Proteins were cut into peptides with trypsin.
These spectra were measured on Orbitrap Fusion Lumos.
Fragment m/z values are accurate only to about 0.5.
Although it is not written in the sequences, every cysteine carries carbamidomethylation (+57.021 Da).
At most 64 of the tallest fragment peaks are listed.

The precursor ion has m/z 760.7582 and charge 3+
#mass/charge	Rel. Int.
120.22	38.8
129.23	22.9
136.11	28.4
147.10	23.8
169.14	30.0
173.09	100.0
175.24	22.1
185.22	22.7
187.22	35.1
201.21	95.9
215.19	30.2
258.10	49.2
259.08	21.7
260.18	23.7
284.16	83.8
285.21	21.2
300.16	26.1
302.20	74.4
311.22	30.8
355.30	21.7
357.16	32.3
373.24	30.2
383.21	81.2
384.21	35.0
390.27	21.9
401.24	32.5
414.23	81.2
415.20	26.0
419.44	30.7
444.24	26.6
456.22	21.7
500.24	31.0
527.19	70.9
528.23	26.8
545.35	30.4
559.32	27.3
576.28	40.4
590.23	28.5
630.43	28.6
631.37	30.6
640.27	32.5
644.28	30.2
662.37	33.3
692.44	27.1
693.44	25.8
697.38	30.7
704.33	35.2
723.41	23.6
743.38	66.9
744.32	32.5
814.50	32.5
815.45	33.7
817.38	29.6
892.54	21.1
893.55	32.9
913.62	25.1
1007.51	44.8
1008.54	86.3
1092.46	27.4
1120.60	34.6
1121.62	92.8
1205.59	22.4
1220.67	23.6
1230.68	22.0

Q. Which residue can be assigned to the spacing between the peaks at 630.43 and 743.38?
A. Subtraction gives 112.95, which matches the residue mass of leucine or isoleucine (L/I) (113.08).

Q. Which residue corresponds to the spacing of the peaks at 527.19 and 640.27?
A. Measured gap 113.08 versus residue mass 113.08: a match to leucine or isoleucine (L/I).

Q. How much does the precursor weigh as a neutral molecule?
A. 2279.253 Da, calculated as (m/z − 1.00728) × 3.

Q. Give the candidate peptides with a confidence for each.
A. [Delta:H(2)C(2)]-ACVGIITNPVNTTVAIAAEVLK (prob. 90%)

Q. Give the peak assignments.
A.
  414.23 b4
  527.19 b5
  743.38 y7
  258.10 b2
  744.32 y7 isotope
  640.27 b6
  814.50 y8
  357.16 b3
  817.38 b16-H2O(2+) or b16-NH3(2+)
  630.43 y6
  1092.46 y21(2+)
  559.32 y5
  528.23 b5 isotope
  415.20 b4 isotope
  913.62 y9
  147.10 y1
  260.18 y2
  723.41 b7-H2O